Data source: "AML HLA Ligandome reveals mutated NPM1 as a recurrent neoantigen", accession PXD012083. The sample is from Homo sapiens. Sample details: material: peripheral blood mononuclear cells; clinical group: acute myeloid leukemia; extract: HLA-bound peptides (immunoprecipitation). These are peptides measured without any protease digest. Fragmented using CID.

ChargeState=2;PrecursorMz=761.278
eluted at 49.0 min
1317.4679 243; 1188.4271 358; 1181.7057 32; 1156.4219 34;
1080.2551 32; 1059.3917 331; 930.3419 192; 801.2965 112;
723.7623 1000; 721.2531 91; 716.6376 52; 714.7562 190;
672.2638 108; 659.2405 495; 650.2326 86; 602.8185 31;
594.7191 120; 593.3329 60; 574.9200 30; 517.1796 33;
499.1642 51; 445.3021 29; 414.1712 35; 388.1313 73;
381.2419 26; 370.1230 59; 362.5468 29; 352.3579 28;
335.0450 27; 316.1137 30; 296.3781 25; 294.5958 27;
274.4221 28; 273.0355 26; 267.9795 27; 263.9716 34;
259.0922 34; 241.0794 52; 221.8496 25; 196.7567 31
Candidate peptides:
  HFEEEEEEEEEG | 99%
Modifications: none; Molecular formula: C62H84N14O31; Share of listed intensity explained: 84%; Protein: NAD kinase (NADK, O95544); Neutral mass: 1520.541 Da
Assignments:
- y6, 721.2531
- b3 +HFE, 414.1712
- b5 +EE, 672.2638
- b6 +E, 801.2965
- b7 +E, 930.3419
- b8 +E, 1059.3917
- b9 +E, 1188.4271
- b9++, 594.7191
- b10 +E, 1317.4679
- b10++, 659.2405
- b11++ +E, 723.7623
- y3-H2O, 316.1137
- b10-H2O++, 650.2326
- b11-H2O++, 714.7562
- int(EE-H2O), 241.0794
- int(EE), 259.0922
- int(EEE-H2O), 370.1230
- int(EEE), 388.1313
- int(EEEE), 517.1796